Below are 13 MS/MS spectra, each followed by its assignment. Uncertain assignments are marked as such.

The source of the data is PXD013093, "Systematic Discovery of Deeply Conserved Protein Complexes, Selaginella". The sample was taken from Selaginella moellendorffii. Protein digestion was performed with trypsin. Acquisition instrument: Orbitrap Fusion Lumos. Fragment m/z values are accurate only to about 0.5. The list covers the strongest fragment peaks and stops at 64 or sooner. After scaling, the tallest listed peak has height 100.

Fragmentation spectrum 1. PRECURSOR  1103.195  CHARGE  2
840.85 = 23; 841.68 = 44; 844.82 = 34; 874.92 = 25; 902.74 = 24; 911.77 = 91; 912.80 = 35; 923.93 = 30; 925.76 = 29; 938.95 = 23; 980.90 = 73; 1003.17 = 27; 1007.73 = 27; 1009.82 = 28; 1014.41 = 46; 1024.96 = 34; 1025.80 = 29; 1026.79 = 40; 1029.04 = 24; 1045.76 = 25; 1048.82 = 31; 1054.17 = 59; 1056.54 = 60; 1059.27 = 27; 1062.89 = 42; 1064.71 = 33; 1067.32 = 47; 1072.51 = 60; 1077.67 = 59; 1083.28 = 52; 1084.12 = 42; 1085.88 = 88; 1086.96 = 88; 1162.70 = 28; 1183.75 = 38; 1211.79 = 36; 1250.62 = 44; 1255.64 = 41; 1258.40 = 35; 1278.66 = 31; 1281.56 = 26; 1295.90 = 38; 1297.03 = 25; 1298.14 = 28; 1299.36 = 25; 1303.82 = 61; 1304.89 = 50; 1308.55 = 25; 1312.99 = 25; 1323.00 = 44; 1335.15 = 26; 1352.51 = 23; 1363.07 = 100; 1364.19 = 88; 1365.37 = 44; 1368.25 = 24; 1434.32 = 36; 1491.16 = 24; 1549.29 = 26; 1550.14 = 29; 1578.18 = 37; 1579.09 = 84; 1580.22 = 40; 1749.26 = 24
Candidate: no confident match

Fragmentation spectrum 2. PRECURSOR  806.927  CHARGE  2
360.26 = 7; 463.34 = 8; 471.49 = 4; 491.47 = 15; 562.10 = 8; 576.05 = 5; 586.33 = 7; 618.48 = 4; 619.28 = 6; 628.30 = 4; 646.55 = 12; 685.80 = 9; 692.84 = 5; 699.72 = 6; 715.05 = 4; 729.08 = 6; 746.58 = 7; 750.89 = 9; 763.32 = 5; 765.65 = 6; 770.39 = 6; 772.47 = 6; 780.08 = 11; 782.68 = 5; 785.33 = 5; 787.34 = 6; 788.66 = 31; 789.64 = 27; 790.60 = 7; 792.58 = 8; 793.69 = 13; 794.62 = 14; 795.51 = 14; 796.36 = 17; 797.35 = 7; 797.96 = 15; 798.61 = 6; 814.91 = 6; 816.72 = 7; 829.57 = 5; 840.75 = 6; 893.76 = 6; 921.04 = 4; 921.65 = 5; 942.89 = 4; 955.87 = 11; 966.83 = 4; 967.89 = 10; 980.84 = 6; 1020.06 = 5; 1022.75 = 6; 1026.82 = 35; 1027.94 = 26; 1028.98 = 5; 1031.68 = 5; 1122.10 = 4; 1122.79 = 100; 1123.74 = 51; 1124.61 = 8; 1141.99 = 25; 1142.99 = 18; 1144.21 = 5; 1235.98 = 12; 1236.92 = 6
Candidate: unassigned

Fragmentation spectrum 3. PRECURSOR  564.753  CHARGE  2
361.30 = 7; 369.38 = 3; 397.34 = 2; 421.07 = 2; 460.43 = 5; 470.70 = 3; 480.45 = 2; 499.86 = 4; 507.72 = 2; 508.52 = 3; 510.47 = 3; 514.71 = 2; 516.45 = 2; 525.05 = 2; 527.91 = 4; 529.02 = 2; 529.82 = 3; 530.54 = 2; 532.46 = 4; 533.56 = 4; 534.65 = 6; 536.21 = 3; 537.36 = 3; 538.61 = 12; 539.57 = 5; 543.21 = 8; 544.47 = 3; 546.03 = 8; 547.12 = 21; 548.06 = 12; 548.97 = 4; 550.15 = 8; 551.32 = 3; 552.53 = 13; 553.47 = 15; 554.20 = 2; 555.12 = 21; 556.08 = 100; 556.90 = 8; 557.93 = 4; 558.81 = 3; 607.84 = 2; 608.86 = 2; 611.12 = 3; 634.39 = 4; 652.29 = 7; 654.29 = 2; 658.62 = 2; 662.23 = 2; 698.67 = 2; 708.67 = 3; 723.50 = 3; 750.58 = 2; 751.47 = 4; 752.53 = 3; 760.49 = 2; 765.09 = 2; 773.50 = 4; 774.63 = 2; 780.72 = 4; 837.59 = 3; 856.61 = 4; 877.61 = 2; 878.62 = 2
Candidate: unknown

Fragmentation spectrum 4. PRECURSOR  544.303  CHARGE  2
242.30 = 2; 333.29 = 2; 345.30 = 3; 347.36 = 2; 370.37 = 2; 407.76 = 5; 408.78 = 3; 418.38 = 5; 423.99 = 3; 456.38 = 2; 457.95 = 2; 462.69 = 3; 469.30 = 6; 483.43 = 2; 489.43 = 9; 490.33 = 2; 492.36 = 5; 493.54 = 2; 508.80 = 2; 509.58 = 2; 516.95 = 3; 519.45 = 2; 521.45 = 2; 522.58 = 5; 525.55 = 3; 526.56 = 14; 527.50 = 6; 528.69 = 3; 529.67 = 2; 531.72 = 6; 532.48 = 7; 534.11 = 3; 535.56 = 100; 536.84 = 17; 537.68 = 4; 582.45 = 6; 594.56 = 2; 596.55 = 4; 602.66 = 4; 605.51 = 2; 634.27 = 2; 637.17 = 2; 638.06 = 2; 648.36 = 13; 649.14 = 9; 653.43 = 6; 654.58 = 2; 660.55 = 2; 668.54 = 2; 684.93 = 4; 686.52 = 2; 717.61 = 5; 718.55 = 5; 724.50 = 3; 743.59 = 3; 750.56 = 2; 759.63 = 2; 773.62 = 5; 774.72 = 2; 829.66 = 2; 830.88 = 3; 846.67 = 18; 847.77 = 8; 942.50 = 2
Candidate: QIEDLAASLK (confidence 75%)
Annotated peaks:
347.36 → y3
418.38 → y4
489.43 → y5
717.61 → y7
846.67 → y8
469.30 → b4-NH3
582.45 → b5-NH3
653.43 → b6-NH3
724.50 → b7-NH3
535.56 → precursor-H2O 2+
490.33 → y5 iso1
654.58 → b6-NH3 iso1
847.77 → y8 iso1

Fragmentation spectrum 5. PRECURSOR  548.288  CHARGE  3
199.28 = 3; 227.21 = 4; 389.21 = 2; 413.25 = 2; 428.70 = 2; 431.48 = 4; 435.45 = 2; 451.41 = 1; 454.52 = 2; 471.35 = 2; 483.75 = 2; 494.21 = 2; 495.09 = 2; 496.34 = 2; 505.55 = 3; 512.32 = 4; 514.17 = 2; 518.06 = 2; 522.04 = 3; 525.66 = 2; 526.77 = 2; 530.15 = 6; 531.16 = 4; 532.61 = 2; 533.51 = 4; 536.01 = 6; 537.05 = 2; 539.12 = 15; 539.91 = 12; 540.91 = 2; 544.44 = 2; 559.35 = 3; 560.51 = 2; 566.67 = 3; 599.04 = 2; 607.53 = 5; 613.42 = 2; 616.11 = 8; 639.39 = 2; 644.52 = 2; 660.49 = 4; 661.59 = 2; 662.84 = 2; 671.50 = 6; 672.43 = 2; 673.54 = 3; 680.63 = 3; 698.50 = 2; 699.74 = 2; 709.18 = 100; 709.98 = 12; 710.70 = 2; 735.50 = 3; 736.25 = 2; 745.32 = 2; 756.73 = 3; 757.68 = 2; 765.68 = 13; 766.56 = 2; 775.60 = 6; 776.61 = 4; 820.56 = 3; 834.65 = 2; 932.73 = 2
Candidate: ILGEVTESHLEM(ox)LR (confidence 98%)
Annotated peaks:
616.11 → y10 2+
709.18 → y12 2+
765.68 → y13 2+
227.21 → b2
512.32 → b5
613.42 → b6
199.28 → a2

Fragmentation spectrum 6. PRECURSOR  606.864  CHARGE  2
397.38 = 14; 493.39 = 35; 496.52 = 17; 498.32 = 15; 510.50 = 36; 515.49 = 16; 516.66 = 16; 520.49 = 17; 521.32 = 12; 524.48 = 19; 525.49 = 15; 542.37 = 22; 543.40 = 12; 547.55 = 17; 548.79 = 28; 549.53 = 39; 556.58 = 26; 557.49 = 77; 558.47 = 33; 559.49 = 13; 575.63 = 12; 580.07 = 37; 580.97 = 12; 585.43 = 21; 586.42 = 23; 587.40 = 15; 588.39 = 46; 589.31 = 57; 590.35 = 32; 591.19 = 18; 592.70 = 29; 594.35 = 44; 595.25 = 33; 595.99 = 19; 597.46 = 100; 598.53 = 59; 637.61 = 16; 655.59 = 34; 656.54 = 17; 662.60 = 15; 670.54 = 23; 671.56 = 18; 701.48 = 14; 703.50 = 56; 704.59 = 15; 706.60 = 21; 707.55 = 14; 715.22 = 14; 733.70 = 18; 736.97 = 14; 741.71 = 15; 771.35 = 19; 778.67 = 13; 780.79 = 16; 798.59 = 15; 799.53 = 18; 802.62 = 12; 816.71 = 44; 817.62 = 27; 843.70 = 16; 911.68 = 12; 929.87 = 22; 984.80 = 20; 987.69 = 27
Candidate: AVLILVPSSDAK (confidence 50%)
Annotated peaks:
703.50 → y7
816.71 → y8
929.87 → y9
397.38 → b4
510.50 → b5
706.60 → b7
704.59 → y7 iso1
817.62 → y8 iso1

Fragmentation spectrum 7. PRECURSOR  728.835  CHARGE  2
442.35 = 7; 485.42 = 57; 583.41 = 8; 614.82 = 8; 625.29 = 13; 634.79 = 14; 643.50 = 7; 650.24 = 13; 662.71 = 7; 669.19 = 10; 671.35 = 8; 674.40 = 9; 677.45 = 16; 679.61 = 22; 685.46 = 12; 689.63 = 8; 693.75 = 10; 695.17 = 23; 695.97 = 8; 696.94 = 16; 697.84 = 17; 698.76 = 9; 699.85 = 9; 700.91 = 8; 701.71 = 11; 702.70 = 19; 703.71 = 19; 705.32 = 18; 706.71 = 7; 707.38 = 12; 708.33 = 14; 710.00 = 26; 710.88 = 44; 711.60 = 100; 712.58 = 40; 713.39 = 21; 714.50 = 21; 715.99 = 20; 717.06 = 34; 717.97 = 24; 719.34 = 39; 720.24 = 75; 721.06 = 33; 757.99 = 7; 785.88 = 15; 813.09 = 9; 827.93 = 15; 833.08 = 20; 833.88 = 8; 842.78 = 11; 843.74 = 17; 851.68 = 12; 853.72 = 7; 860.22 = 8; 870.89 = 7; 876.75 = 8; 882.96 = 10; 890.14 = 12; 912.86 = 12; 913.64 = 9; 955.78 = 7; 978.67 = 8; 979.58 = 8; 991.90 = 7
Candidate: not identified

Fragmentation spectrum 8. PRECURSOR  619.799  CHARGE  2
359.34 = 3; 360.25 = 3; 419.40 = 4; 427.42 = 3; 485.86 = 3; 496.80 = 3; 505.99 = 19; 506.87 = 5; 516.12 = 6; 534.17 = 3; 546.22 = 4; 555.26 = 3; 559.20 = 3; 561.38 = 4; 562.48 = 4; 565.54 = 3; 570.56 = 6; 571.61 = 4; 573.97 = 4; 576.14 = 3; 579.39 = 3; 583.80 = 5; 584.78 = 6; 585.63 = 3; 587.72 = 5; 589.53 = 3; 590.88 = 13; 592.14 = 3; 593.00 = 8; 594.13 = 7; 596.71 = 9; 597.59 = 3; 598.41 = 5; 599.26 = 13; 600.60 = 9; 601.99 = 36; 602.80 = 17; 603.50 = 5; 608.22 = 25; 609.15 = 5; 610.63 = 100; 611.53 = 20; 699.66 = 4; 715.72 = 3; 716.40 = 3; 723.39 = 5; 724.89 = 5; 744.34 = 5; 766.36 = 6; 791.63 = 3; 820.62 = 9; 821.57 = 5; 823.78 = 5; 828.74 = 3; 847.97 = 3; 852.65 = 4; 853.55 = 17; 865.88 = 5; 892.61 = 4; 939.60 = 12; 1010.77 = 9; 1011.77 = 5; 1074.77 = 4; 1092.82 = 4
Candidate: DIASEM(ox)QTSIK (confidence 90%)
Annotated peaks:
723.39 → y6
852.65 → y7
939.60 → y8
1010.77 → y9
505.99 → y9 2+
892.61 → b8
359.34 → a4
610.63 → precursor-H2O 2+
1011.77 → y9 iso1

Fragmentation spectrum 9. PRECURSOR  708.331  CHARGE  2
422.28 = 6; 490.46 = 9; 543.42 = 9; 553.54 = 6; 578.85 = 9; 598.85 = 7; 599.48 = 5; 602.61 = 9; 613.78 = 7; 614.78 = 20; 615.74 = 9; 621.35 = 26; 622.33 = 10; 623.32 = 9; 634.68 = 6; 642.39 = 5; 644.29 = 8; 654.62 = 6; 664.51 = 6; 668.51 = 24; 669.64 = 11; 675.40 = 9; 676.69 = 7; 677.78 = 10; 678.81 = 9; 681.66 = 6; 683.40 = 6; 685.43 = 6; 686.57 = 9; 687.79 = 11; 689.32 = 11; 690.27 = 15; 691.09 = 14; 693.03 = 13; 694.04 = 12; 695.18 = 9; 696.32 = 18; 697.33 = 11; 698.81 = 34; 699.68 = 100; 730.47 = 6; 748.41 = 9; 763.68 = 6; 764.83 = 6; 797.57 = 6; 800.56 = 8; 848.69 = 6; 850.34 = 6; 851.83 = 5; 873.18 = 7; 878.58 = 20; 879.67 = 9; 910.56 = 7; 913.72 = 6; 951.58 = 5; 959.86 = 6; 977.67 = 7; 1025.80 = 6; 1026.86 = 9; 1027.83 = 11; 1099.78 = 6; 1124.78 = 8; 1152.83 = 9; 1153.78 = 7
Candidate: QYFVDEDAMVAK (confidence 80%)
Annotated peaks:
878.58 → y8
644.29 → y11 2+
422.28 → b3-NH3
699.68 → precursor-H2O 2+
879.67 → y8 iso1

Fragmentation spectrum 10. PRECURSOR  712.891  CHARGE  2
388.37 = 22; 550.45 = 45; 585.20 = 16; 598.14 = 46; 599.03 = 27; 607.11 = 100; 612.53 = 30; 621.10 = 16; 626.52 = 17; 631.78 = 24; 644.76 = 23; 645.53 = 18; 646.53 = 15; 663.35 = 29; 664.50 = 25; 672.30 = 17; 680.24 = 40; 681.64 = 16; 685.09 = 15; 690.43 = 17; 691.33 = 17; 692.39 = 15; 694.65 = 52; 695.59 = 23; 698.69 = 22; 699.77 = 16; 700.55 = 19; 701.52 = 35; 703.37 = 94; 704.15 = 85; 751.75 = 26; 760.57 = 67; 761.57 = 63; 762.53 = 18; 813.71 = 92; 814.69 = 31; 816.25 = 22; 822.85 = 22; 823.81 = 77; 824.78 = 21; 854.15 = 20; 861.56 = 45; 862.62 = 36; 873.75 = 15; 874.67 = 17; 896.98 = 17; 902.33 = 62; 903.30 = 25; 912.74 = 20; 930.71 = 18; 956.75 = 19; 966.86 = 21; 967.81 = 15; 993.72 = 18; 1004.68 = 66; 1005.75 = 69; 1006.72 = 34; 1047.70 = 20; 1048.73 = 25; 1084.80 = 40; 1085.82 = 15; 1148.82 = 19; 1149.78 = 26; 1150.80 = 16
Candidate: none found

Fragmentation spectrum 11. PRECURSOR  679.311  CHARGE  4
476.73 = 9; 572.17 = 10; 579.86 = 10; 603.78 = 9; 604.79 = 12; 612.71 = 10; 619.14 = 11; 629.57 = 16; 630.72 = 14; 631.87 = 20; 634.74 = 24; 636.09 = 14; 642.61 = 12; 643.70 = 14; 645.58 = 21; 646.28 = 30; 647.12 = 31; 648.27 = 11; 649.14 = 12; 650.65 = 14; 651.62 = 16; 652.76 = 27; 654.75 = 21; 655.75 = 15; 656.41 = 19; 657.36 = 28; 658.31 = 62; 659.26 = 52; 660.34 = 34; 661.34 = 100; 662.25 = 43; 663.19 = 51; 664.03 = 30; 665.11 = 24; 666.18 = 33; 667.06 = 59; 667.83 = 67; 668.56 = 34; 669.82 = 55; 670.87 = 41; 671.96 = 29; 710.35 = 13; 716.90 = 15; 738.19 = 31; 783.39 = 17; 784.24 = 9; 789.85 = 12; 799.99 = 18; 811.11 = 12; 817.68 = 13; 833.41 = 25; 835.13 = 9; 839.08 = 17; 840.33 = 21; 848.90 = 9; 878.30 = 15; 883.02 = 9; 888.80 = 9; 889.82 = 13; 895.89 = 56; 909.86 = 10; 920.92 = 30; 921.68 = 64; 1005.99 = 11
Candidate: unassigned

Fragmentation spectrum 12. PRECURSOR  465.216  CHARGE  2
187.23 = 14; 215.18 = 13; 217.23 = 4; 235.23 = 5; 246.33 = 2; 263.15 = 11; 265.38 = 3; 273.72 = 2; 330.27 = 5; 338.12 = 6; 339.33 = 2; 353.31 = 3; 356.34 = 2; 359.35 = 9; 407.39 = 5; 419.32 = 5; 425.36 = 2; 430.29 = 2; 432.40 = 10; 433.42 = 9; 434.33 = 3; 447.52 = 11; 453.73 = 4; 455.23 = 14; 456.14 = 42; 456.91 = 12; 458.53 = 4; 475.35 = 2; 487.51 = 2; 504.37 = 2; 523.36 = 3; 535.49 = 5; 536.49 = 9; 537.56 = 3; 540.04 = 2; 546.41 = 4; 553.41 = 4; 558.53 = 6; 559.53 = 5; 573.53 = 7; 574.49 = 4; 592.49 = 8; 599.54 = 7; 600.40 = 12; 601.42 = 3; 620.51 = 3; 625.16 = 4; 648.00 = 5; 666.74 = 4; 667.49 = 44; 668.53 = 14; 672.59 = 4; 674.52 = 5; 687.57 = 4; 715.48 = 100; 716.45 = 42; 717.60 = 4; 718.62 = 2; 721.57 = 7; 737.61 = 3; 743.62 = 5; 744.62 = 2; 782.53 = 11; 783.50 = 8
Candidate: not identified

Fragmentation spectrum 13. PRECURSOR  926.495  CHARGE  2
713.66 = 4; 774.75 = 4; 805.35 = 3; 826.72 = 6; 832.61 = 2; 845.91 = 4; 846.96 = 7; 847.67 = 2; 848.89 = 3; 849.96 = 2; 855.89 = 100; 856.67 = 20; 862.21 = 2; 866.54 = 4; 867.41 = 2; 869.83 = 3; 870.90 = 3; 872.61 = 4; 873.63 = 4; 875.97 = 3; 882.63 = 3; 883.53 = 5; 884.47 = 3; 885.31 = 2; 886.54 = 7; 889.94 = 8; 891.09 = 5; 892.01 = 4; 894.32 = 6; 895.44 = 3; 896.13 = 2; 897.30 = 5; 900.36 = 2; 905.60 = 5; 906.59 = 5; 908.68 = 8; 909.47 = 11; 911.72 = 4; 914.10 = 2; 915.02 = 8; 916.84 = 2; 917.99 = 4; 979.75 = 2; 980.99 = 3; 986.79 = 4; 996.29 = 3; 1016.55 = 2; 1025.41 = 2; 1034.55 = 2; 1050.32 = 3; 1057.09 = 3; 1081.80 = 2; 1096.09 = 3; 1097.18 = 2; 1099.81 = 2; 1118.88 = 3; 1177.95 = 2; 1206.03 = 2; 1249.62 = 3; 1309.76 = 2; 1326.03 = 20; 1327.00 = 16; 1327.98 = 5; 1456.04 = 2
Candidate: AAPGTEPEILTNAVIAER (confidence 25%)
Annotated peaks:
1326.03 → y12
855.89 → y16 2+
866.54 → b9
867.41 → b9 iso1
1327.00 → y12 iso1